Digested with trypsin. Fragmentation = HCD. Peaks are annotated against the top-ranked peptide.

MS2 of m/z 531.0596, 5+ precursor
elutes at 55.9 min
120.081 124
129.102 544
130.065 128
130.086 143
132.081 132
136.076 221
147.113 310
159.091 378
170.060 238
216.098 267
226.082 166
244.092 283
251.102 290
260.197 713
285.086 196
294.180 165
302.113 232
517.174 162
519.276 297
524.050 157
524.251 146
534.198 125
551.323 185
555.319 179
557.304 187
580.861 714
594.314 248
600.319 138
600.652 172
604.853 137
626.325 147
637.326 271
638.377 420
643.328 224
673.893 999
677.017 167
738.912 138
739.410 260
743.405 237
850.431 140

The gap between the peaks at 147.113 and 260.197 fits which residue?
For a gap of 113.084, the match is leucine or isoleucine (L/I), with residue mass 113.084.

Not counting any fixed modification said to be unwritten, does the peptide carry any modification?
Yes, this peptide carries oxidation on M10.

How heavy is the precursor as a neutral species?
2650.262 Da, obtained as 5 × (m/z − 1.00728).

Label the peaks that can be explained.
147.113 [y1 +K], 260.197 [y2 +L], 626.325 [y5 +NHD], 739.410 [y6 +L], 555.319 [y9^2+ +LEK], 604.853 [y10^2+ +V], 557.304 [y14^3+], 600.319 [y15^3+ +E], 643.328 [y16^3+ +E], 677.017 [y17^3+ +T], 302.113 [b2 +WD], 129.102 [y1-18], 130.086 [y1-17], 534.198 [b4-18], 136.076 [imm Y], 159.091 [imm W], 600.652 [y15^3+ iso1]

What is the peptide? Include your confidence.
WDYSATEEGM[Oxidation]KEVLEKLNHDLK
P(correct): 99%
Other possibilities: none

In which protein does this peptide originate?
Lariat debranching enzyme (DBR1, Q9UK59), residues 315 to 336.

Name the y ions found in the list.
y1, y2, y5, y6, y9, y10, y14, y15, y16 and y17.